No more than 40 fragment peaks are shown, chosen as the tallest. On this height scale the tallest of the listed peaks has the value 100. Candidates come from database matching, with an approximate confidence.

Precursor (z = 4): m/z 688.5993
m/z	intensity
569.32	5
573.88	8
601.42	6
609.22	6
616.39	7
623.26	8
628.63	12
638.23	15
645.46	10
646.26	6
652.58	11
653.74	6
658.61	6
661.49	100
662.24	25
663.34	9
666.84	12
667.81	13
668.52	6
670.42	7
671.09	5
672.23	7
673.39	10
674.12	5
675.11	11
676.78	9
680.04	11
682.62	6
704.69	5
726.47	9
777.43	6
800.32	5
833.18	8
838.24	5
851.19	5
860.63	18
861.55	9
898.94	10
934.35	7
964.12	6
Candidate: unidentified

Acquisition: Cleavage enzyme: trypsin. Frag. method: CID. Fragment masses are of low resolution, good to about 0.5 m/z.